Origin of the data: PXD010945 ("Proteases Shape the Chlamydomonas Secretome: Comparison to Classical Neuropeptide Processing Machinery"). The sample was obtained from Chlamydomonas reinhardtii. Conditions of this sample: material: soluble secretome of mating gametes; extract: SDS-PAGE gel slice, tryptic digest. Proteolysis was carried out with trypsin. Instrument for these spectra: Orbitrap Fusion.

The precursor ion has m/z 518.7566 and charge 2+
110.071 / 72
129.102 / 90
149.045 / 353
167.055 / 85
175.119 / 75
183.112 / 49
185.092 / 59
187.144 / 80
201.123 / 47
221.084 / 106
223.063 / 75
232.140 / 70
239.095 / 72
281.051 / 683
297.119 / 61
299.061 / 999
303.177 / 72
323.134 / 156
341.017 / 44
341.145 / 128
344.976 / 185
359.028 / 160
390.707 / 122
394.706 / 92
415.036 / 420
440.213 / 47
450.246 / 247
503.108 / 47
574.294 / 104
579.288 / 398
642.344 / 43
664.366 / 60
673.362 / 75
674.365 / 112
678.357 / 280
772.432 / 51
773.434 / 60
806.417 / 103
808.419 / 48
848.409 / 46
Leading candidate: ETQVEFAGR, probability 0.99
Modifications: none | Bond coverage: 7 of 8 | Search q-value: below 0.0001 | From protein: Microtubule-associated protein EB1 (CHLRE_17g741200v5, Q84TR5) | Species: Chlamydomonas reinhardtii | Order not fixed by the main ion series: E1-T2
Labelled peaks: 175.119 (y1+); 232.140 (y2+); 303.177 (y3+); 341.145 (b3-H2O+); 394.706 (y7-H2O++); 440.213 (b4-H2O+); 450.246 (y4+); 579.288 (y5+); 678.357 (y6+); 806.417 (y7+)